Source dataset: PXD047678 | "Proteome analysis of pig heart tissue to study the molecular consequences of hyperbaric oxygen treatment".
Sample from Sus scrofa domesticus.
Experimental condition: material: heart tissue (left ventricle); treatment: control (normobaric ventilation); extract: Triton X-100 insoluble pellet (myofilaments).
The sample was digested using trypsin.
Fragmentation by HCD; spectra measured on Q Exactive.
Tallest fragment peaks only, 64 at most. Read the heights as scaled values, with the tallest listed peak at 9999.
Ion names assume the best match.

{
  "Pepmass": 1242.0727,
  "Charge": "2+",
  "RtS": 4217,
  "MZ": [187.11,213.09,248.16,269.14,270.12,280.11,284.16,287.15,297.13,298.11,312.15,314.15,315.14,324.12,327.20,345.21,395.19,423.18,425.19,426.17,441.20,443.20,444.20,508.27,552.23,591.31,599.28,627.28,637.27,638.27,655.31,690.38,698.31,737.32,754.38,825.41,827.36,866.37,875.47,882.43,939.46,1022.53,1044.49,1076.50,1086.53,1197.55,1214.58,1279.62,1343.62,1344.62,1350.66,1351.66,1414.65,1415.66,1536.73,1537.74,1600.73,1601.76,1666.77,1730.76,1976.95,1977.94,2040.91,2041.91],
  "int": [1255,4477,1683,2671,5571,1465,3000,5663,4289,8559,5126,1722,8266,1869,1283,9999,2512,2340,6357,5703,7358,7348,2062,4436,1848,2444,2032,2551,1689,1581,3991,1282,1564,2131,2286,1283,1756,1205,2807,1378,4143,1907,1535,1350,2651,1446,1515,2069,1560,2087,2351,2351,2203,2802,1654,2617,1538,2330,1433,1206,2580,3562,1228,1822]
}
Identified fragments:
| m/z | ion |
|---|---|
| 248.16 | y2 |
| 345.21 | y3 |
| 508.27 | y4 |
| 655.31 | y5 |
| 754.38 | y6 |
| 825.41 | y7 |
| 882.43 | y8 |
| 939.46 | y9 |
| 1086.53 | y10 |
| 1214.58 | y11 |
| 1343.62 | y12 |
| 1414.65 | y13 |
| 1600.73 | y14 |
| 2040.91 | y18 |
| 315.14 | b2 |
| 443.20 | b3 |
| 327.20 | y3-H2O |
| 591.31 | y5-CH4SO |
| 690.38 | y6-CH4SO |
| 1022.53 | y10-CH4SO |
| 1197.55 | y11-NH3 |
| 599.28 | y11-NH3^2+ |
| 1279.62 | y12-CH4SO |
| 1350.66 | y13-CH4SO |
| 1536.73 | y14-CH4SO |
| 297.13 | b2-H2O |
| 298.11 | b2-NH3 |
| 425.19 | b3-H2O |
| 426.17 | b3-NH3 |
| 637.27 | b5-H2O |
| 737.32 | b6-NH3 |
| 866.37 | b7-NH3 |
| 287.15 | a2 |
| 213.09 | int(PD) |
| 312.15 | int(PDV) |
| 441.20 | int(PDVE) |
| 627.28 | int(PDVEW) |
| 698.31 | int(PDVEWA) |
| 1344.62 | y12 isotope |
| 1351.66 | y13-CH4SO isotope |
| 1415.66 | y13 isotope |
| 1537.74 | y14-CH4SO isotope |
| 2041.91 | y18 isotope |
Leading candidate: QWQPDVEWAEQFGGAVM(ox)YPTK (prob. 0.99)
Monoisotopic mass: 2482.1263 Da; Bonds covered: 15 of 20; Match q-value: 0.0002; Neutral mass: 2482.131 Da